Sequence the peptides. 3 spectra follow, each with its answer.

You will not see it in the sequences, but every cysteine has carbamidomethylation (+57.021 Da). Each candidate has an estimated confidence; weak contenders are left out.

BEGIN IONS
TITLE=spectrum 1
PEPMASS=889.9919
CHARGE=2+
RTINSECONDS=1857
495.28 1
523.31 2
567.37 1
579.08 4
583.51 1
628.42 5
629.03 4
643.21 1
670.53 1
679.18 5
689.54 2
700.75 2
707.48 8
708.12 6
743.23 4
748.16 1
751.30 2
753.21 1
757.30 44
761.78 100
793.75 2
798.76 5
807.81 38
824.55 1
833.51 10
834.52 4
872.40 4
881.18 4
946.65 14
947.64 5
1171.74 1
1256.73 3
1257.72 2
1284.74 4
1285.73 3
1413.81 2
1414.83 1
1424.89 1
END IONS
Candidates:
1) SGIPPAPR[+14.0157]GVPQIEVTF 85%
Molecular formula: C82H131N21O23
Peak annotations:
- 523.31: b6
- 629.03: y11²⁺
- 707.48: b14²⁺
- 757.30: b15²⁺
- 761.78: y14²⁺
- 807.81: b16²⁺
- 833.51: y7
- 834.52: y7 13C
- 881.18: parent-H2O²⁺
- 946.65: b10
- 947.64: b10 13C
- 1171.74: b12
- 1284.74: b13
- 1285.73: b13 13C
- 1413.81: b14
- 1414.83: b14 13C

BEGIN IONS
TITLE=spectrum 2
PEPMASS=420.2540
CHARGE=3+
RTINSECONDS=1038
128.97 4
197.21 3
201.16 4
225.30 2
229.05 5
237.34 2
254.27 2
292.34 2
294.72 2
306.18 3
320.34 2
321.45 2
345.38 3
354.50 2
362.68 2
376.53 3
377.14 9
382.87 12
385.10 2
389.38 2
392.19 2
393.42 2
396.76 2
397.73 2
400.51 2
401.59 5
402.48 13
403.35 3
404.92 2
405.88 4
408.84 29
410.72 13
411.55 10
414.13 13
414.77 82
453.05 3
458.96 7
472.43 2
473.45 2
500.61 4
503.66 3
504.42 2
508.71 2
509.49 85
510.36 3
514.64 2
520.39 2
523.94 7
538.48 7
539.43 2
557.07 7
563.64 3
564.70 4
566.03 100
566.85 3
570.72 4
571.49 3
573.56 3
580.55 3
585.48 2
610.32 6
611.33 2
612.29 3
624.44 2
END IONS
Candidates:
1) KITITNDKGRL 99%
Molecular formula: C54H99N17O17; Specificity: one end was not made by the enzyme
Peak annotations:
- 402.48: y7²⁺
- 509.49: y9²⁺
- 566.03: y10²⁺

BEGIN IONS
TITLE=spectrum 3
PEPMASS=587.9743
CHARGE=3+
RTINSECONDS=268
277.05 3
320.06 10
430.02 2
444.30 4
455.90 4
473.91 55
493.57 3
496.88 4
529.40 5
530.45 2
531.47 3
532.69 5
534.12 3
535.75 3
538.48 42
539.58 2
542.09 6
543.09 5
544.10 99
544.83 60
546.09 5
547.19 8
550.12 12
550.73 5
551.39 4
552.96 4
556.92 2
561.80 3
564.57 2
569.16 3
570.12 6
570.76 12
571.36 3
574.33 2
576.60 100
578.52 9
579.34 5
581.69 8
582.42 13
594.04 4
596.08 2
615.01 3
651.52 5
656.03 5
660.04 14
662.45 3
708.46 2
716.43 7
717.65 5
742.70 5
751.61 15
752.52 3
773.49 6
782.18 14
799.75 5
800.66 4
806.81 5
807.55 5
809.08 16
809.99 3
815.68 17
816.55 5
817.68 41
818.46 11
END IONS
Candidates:
1) KAEDEKQRDKVSSKN 99%
Molecular formula: C71H124N24O28; Specificity: one end was not made by the enzyme
Peak annotations:
- 444.30: b4
- 544.10: b14³⁺
- 582.42: parent-H2O³⁺
- 660.04: y11²⁺
- 662.45: y6
- 751.61: b13²⁺
- 782.18: y13²⁺
- 815.68: b14²⁺
- 817.68: y14²⁺

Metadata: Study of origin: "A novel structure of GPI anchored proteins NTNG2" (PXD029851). The biological source of the sample is Homo sapiens. Sample details: strain: Expi293F; material: purified protein from PI-PLC-released cell supernatant; genotype: transient expression of HA-NTNG2; extract: HA affinity purification, in-gel chymotrypsin digest. The protein sample was treated with chymotrypsin for digestion. Note that the instrument was LTQ Orbitrap Velos. MS2 resolution: low (0.5 m/z tolerance).